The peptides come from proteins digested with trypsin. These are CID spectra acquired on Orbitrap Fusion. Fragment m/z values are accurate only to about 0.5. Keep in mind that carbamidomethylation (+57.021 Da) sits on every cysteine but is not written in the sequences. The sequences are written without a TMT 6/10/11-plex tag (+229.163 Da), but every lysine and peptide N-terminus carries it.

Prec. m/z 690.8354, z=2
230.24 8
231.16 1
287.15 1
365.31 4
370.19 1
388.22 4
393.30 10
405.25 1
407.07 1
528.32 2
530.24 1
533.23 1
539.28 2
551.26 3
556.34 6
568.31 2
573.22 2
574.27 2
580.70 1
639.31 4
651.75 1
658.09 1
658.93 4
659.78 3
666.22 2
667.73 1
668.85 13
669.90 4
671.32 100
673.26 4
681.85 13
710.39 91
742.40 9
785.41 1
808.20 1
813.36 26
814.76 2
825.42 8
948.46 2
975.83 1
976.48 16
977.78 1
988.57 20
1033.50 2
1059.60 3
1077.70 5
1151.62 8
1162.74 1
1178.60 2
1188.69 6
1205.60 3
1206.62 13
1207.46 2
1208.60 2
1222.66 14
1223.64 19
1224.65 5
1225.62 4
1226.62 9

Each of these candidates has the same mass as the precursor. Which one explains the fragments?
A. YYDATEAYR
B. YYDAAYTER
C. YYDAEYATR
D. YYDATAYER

YYDAAYTER, candidate B. Counting the matched b and y ions gives 9 for A, 14 for B, 9 for C and 10 for D.

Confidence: 0.99
Marked peaks: a1 at 365.31, y3-NH3 at 388.22, b1 at 393.30, y3 at 405.25, a2 at 528.32, y4-NH3 at 551.26, b2 at 556.34, y4 at 568.31, y5 at 639.31, b3 at 671.32, parent-H2O(2+) at 681.85, y6 at 710.39, b4 at 742.40, b5 at 813.36, y7 at 825.42, a6 at 948.46, b6 at 976.48, y8 at 988.57, b7-H2O at 1059.60, b7 at 1077.70, b8-H2O at 1188.69, b8 at 1206.62, b8+i at 1207.46